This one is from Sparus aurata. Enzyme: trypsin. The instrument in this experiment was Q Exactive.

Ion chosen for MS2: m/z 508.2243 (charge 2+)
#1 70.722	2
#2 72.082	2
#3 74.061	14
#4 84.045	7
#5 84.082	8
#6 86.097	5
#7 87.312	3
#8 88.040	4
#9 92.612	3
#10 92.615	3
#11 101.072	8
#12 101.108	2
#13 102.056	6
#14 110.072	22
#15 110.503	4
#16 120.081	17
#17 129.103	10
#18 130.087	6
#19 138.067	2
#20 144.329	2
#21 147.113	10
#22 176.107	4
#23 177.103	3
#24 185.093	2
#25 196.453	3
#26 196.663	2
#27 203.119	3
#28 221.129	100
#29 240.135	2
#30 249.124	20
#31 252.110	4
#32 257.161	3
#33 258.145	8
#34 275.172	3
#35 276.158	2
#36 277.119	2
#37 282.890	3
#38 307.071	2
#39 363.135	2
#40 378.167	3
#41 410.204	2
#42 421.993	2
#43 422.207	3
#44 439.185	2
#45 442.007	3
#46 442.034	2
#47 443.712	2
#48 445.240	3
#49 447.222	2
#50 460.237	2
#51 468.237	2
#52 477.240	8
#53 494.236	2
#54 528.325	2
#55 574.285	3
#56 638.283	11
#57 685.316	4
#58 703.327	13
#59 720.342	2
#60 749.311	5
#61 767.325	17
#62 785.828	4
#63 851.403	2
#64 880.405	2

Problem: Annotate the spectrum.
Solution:
221.129: a2
249.124: b2
767.325: y6
120.081: immonium F
74.061: a1
703.327: y6-CH4SO
638.283: y5
129.103: y1-H2O
147.113: y1
84.082: immonium K-NH3
258.145: y2-NH3
101.072: immonium Q
84.045: immonium E-H2O
130.087: y1-NH3
102.056: immonium E
749.311: y6-H2O
275.172: y2
378.167: b3
445.240: y4-CH4SO
574.285: y5-CH4SO
422.207: y3
257.161: y2-H2O
277.119: internal FE
363.135: internal SM(ox)Q
101.108: immonium K

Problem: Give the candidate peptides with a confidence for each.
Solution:
  TFEESM(ox)QK (confidence 99%)

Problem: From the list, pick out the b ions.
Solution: b2 and b3.

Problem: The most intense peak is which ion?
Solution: Assignment for m/z 221.129: a2, i.e. the first 2 residues (TF), charge 1+, minus CO.

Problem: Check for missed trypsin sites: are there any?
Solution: No site was missed.